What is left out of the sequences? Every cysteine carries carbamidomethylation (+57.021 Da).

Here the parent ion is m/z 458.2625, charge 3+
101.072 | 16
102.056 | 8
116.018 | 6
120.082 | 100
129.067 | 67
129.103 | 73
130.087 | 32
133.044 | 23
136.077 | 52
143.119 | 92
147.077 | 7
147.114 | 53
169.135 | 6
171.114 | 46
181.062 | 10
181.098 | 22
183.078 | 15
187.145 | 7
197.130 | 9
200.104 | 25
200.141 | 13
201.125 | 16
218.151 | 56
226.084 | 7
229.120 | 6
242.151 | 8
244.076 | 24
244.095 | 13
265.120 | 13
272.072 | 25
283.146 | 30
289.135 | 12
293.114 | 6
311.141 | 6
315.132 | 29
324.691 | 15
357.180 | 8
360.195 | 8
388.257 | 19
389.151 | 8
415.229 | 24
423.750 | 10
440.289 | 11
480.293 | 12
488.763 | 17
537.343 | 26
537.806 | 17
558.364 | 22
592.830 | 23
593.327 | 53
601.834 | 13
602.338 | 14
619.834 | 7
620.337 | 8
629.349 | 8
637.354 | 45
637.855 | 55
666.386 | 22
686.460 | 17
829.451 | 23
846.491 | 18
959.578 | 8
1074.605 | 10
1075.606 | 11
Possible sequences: {"VAQDLCKVAGIAK": 0.99}
Precursor mass error: +8.2 ppm
Cleavages seen: 10 of 12
Organism: Homo sapiens
Measured neutral mass: 1371.766 Da
Order not fixed by the main ion series: V8-A9, G10-I11
Ion assignments: 143.12: a2, 129.10: y1-H2O, 129.07: AG internal, 218.15: y2, 637.86: y12²⁺+i, 147.11: y1, 593.33: y11-NH3²⁺, 171.11: b2, 637.35: y12²⁺, 130.09: y1-NH3, 315.13: AQD internal, 200.10: AQ internal, 133.04: immonium C(cam), 592.83: y11-H2O²⁺, 558.36: y6, 388.26: y4, 846.49: y8, 686.46: y7, 537.81: y10²⁺, 201.13: y2-NH3, 101.07: immonium Q, 602.34: y11²⁺+i, 601.83: y11²⁺, 244.10: QD internal, 200.14: y2-H2O, 480.29: y9²⁺, 289.14: CK internal, 1075.61: y10+i, 1074.61: y10, 423.75: y8²⁺, 357.18: QDL internal, 959.58: y9, 242.15: AGI internal, 389.15: DLC internal, 229.12: DL internal

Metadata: Species: Homo sapiens. Proteolysis was carried out with trypsin. Note that fragmentation was by HCD.